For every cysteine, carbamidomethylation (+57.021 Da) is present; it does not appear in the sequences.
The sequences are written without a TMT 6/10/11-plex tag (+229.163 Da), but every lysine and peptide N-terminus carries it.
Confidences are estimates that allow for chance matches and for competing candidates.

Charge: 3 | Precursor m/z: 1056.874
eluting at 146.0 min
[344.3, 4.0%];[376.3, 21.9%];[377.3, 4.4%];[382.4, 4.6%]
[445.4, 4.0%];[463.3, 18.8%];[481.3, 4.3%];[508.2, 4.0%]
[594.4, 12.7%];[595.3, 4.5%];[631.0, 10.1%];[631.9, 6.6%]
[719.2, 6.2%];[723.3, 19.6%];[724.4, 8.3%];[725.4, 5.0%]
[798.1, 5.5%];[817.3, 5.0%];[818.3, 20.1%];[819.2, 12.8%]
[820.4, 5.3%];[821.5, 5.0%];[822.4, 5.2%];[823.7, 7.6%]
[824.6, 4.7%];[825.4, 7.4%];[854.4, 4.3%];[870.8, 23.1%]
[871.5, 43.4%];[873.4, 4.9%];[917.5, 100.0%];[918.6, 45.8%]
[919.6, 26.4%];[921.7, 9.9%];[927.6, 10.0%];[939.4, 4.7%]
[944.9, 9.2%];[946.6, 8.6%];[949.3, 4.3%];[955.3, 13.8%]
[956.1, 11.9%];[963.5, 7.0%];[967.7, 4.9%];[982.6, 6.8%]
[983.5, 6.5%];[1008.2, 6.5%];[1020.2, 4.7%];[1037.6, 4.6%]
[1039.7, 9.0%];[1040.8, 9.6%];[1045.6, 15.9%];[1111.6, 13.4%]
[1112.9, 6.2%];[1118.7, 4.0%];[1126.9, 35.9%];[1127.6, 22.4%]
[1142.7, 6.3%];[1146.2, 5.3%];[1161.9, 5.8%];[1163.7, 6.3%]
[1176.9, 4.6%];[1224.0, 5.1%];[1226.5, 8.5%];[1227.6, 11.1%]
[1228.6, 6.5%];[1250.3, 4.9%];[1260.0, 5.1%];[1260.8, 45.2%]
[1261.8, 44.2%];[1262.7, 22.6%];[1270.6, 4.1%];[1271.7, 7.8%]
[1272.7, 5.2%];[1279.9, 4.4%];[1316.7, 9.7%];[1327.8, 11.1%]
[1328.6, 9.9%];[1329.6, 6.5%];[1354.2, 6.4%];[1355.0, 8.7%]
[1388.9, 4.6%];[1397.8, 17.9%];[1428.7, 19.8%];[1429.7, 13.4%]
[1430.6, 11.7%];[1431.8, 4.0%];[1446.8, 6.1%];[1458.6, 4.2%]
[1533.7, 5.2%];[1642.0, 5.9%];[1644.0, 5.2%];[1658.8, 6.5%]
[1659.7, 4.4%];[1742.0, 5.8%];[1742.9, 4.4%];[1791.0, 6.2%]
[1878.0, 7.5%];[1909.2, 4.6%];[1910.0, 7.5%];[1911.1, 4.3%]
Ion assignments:
376.3	y1+
463.3	y2+
594.4	y3+
723.3	y4+
822.4	y5+
982.6	y6+
1111.6	y7+
1226.5	y8+
1327.8	y9+
1428.7	y10+
955.3	y15++
1126.9	y18++
719.2	b5+
818.3	b6+
917.5	b7+
1260.8	b10+
631.0	b10++
921.7	b16++
595.3	y3+ isotope
724.4	y4+ isotope
819.2	b6+ isotope
918.6	b7+ isotope
1261.8	b10+ isotope
1328.6	y9+ isotope
1429.7	y10+ isotope
What it could be:
* M[Oxidation]GAVDVVPFVPVANVTTDECVEMSK, probability 99%
Modified residues: oxidation on M1
Elemental formula: C132[13C]8H228N30[15N]2O44S3
Calculated monoisotopic mass: 3167.5958 Da
Intensity explained: 47%
Bond coverage: 14 of 24
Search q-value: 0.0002
Protein match: Formimidoyltransferase-cyclodeaminase (PAPYR_10839, A0ABQ8U6W1)
Residues: 85-109
Species: Paratrimastix pyriformis
Measured neutral mass: 3167.600 Da
Order taken from the database: M1-D5, P8-V10, P11-V15

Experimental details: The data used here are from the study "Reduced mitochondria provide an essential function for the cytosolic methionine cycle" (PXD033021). Sampled organism(s): Paratrimastix pyriformis. Experimental condition: material: cells; tmt channels: differential centrifugation subcellular fractions (LOPIT). Digestion was done with trypsin. Instrument used: Orbitrap Fusion. Fragmentation used: CID. Fragment tolerance: 0.5 m/z.